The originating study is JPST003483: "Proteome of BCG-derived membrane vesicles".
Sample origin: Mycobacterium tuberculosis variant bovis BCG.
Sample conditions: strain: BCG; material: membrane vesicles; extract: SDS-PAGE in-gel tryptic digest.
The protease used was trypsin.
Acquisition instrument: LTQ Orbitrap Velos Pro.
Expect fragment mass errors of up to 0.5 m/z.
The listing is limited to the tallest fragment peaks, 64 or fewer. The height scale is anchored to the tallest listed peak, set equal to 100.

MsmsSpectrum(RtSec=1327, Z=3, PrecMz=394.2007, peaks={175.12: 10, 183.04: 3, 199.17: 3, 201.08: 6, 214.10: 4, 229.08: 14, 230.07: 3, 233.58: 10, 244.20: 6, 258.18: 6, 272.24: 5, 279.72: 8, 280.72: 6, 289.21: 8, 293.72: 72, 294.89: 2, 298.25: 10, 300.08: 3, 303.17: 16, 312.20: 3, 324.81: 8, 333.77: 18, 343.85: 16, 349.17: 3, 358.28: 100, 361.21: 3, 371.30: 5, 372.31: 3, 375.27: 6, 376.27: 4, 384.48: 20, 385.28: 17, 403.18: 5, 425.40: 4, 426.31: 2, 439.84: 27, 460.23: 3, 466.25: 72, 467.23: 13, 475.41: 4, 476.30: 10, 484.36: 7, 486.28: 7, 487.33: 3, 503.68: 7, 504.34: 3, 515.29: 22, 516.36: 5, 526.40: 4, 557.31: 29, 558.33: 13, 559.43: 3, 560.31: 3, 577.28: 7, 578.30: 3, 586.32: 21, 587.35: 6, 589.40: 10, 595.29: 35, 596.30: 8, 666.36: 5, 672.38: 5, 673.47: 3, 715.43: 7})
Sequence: GRPGFAEYQR (prob. 99%)
Modified residues: none
Formula: C52H77N17O15
Precursor mass error: +1.5 ppm
Intensity explained: 62%
Cleavages seen: 6 of 9
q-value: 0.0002
Neutral mass: 1179.580 Da
Matched peaks: b7++ = 358.28, y3+ = 466.25, b6++ = 293.72, y4+ = 595.29, b8++ = 439.84, b5+ = 515.29, b6+ = 586.32, y5++ = 333.77, y2+ = 303.17, y3+ M+1 = 467.23, y1+ = 175.12, y4++ = 298.25, y4+ M+1 = 596.30, b7+ = 715.43, y8++ = 484.36, y4-H2O+ = 577.28, b5++ = 258.18, b6+ M+1 = 587.35, b5+ M+1 = 516.36, y5+ = 666.36, b2+ = 214.10